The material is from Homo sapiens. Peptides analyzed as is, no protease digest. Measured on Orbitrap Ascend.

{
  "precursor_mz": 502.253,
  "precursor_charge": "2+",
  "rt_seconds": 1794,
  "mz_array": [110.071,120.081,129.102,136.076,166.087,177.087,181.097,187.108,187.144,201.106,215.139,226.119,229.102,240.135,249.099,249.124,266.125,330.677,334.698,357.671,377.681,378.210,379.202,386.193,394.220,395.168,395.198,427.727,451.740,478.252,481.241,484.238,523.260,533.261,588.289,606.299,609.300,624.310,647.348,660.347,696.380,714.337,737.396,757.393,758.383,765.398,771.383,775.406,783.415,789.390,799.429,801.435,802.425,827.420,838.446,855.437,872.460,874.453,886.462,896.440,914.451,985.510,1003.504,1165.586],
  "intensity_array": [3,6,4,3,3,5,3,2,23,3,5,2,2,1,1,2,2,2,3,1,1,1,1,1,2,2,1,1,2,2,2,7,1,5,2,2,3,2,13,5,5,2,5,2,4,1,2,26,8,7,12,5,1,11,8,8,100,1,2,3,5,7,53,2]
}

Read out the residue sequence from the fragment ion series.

A neutral mass of 1002.491 Da follows from the precursor at m/z 502.253 with charge 2+.

y series, reading in from the C-terminus, initial value water plus a proton (19.018):
y2 177.087: +158.069 = a gap, perhaps A + S, or G + T
y ion 647.348: +470.261 = a gap, left open
y ion 775.406: +128.058 = Q
y ion 872.460: +97.054 = P
Last y -> MH+ (whole peptide): 131.04 = M

b series read N-terminus first; origin at a proton (1.007):
b2 229.102: +228.095 = a gap, perhaps D + L/I, or E + V, or M + P, or N + N
b ion 714.337: +485.235 = a gap, left open
b ion 827.420: +113.083 = L/I
b ion 914.451: +87.031 = S
Spacing between the final b ion and MH+ minus water: 71.04 = A

Across the two ladders, b 714.337 to the complement of y 647.348: 357.18 = a gap, left open

Result: MPQ[357.18]LSA, incomplete where a mass is shown. Leu and Ile weigh the same, so both are written L.

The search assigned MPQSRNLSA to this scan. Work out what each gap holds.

Gap 357.18 -> SRN (357.176)
The peptide's calculated mass is 1002.492 Da.

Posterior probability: 0.99
Interpreted peaks:
y2	177.087
a2	201.106
int(PQ)	226.119
b2	229.102
b6 2+	357.671
y7-H2O 2+	379.202
y8-H2O 2+	427.727
y6	647.348
int(PQSRNL)	696.380
b6	714.337
y7-H2O	757.393
y7-NH3	758.383
y7	775.406
a7	799.429
b7	827.420
y8-NH3	855.437
y8	872.460
a8	886.462
b8-H2O	896.440
b8	914.451
precursor	1003.504